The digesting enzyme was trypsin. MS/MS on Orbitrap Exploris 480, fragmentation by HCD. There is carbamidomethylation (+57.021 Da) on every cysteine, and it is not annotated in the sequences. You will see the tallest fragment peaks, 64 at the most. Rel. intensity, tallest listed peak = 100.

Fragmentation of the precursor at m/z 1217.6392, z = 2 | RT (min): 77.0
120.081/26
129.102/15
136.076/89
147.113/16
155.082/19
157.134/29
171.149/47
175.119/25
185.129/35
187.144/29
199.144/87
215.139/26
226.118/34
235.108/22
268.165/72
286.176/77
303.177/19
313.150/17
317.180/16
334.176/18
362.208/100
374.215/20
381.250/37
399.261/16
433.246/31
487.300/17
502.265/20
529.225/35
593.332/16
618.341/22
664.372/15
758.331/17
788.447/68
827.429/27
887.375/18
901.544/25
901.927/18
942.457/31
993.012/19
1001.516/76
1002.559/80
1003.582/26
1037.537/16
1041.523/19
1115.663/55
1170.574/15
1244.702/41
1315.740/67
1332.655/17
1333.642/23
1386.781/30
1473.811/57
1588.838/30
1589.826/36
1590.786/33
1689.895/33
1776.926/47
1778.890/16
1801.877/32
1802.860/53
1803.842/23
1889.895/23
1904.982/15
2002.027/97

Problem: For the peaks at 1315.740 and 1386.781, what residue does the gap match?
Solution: The spacing of 71.041 matches alanine (A), whose residue mass is 71.037.

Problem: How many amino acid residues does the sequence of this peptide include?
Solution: The peptide is 25 residues long.

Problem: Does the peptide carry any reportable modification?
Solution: None to report.

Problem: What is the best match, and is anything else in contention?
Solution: VVYAPGASTDSAAELTIGLMLAGAR
Match probability: 0.99

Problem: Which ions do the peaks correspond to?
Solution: 362.208: b3, 2002.027: y21, 136.076: imm(Y), 199.144: b2, 1001.516: y21(2+), 788.447: y8, 1315.740: y13, 1473.811: y15, 1115.663: y11, 1776.926: y18, 171.149: a2, 1244.702: y12, 529.225: int. PGASTD, 226.118: int. APG, 1689.895: y17, 433.246: b4, 1386.781: y14, 1588.838: y16, 187.144: int. LT-28, 215.139: int. LT, 175.119: y1, 618.341: y6, 235.108: int. YA, 374.215: y4, 303.177: y3, 993.012: y21-17(2+), 155.082: int. PG, 334.176: int. VYA, 313.150: int. PGAS, 487.300: y5, 1904.982: y20
Looks chimeric with: AITIFSPDGSLYQVDYAFEAVK/2 at m/z 1217.61, with 147.113: y1, 185.129: b2, 286.176: b3, 399.261: b4, 593.332: y5, 664.372: y6, 827.429: y7, 942.457: y8, 1041.523: y9, 1332.655: y11, 1801.877: y16